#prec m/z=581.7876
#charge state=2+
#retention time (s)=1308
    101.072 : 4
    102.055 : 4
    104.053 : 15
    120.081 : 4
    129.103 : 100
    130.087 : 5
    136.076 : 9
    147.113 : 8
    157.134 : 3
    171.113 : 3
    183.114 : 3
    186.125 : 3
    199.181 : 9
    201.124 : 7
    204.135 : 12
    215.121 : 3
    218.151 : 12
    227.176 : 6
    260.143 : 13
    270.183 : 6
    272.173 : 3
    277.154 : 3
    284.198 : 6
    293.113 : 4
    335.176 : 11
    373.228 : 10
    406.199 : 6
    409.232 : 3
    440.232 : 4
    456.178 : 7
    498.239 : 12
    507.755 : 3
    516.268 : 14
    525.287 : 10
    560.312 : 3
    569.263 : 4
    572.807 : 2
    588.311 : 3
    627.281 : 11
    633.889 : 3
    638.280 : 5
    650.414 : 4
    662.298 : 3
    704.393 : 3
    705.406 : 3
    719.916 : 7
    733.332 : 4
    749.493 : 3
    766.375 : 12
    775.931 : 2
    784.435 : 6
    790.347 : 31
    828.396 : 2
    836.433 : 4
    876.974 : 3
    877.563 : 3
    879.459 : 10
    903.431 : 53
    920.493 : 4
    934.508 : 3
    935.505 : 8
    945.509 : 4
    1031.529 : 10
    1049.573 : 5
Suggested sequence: MKLYEYMGK (very strong)
PTMs: none
Chemical formula: C53H83N11O14S2
Calculated mass: 1161.5562 Da
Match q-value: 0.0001
Explained peaks: imm E at 102.055 | imm M at 104.053 | y1-H2O at 129.103 | y1-NH3 at 130.087 | imm Y at 136.076 | y1 at 147.113 | y2-H2O at 186.125 | y2 at 204.135 | b2 at 260.143 | int LY at 277.154 | int YE at 293.113 | y3 at 335.176 | b3 at 373.228 | int LYE at 406.199 | int YEY at 456.178 | y4 at 498.239 | y8-NH3++ at 507.755 | y8++ at 516.268 | int LYEY at 569.263 | y5 at 627.281 | y6 at 790.347 | b6 at 828.396 | y7 at 903.431 | y8 at 1031.529

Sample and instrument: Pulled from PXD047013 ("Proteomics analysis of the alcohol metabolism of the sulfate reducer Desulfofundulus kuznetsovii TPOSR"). Sample organism: Desulfofundulus sp. TPOSR. Sample details: strain: TPOSR (DSM 110707); genome: GCF_011393055.1; material: cells; treatment: lactate (20 mM) as electron donor; time: mid-exponential phase. The protease here was trypsin. Mass spectrometer Orbitrap Exploris 480, fragmentation HCD.